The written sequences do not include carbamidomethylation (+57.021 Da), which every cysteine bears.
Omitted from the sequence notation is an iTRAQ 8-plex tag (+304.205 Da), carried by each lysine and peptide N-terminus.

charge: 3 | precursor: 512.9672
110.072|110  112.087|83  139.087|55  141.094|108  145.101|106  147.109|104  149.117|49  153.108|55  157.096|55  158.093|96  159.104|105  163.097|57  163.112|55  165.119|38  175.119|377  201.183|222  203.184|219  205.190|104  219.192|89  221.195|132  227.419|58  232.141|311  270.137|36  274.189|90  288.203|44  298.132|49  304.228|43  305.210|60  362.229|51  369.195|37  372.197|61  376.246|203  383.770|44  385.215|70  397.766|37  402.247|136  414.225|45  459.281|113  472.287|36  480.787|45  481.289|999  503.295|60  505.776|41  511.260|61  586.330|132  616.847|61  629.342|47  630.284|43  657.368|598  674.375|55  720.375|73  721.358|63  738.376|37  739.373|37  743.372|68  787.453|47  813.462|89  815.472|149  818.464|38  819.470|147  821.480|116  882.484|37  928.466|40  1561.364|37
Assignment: GKLPEGDGR, probability 0.90
Modifications: only the fixed ones | Chemical formula: C52[13C]14H113N19[15N]2O20 | Calculated monoisotopic mass: 1535.8881 Da | Mass error: -5.4 ppm | Share of listed intensity explained: 16% | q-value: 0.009 | Protein: Laminin subunit alpha 1 (A0A8C2SC69)
Fragment assignments:
175.12: y1
232.14: y2
158.09: y1-NH3
112.09: Imm-R-NH3
743.37: y7
305.21: tag ion
362.23: b1
630.28: y6
397.77: b2(2+)

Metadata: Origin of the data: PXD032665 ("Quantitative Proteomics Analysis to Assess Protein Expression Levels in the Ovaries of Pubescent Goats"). Species of origin: Capra hircus. Conditions of this sample: strain: Anhui white goat; material: ovary; itraq mix: prepubertal and pubertal ovaries. Digestion was done with trypsin. The spectra were recorded on Q Exactive HF.